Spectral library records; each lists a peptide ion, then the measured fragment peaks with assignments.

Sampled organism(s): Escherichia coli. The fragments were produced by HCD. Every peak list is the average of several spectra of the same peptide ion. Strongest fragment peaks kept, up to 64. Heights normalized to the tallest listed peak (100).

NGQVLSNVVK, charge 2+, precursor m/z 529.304
101.071	77	Imm-Q
110.071	53	?
120.081	43	?
127.050	25	?
129.066	13	?
129.102	71	y1-18
130.065	12	?
130.086	43	y1-17
136.076	34	?
144.077	30	a2
147.113	77	y1
155.045	17	b2-17
157.097	17	?
158.092	13	?
167.081	11	?
169.061	16	?
172.072	87	b2
173.091	12	?
175.119	47	?
183.113	34	?
184.072	12	?
185.092	16	?
185.165	32	?
186.087	48	?
186.124	18	?
189.098	36	?
200.139	15	?
201.123	16	?
202.083	55	?
213.160	28	?
214.119	19	?
224.067	21	?
228.134	14	?
238.083	13	?
240.135	12	?
241.093	12	?
246.181	65	y2
255.109	14	?
265.093	13	?
266.077	56	?
273.156	11	?
282.121	21	b3-18
283.104	80	b3-17
285.157	14	int GQV
295.139	18	?
297.156	21	int LSN-18
300.130	100	b3
301.152	72	int SNV
315.167	48	int LSN
337.152	16	?
345.251	19	y3
386.241	41	?
396.224	19	?
400.220	20	int SNVV
415.277	26	?
459.292	21	y4
468.280	14	?
485.310	18	?
496.278	11	?
512.245	13	?
546.325	95	y5
659.409	94	y6
758.477	57	y7
953.536	19	?
Confidence: secure, 99%